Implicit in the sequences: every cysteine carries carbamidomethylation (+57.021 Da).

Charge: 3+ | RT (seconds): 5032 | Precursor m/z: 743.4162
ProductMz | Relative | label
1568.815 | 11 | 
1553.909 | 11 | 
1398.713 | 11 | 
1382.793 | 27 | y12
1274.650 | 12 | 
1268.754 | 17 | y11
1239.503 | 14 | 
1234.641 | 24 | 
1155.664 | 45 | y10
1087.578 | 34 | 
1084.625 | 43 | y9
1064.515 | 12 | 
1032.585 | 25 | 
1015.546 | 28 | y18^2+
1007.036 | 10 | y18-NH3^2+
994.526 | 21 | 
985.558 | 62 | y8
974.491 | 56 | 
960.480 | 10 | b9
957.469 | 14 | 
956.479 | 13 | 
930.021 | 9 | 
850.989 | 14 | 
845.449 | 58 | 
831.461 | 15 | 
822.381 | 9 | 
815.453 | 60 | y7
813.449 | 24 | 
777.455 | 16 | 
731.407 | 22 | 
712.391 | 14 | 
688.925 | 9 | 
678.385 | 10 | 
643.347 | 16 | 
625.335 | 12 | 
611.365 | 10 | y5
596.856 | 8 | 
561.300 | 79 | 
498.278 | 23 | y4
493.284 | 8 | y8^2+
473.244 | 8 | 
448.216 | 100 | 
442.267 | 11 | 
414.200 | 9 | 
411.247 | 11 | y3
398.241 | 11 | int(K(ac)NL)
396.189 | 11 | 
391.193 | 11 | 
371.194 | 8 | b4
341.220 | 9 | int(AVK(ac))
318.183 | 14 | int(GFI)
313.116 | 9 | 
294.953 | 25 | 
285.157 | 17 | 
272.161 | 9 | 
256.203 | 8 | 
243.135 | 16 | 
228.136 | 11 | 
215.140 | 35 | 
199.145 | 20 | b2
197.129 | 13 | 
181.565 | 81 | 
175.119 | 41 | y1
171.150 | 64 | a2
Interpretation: VVGDSAFK(ac)NLAVK(ac)GFISHVR (fair, 80%)

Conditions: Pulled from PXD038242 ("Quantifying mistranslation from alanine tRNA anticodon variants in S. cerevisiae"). Sample source (organism): Saccharomyces cerevisiae. Recorded for this sample: material: cells; medium: medium lacking leucine and uracil. Protease: trypsin. Note that the data were acquired on Orbitrap Eclipse with HCD fragmentation.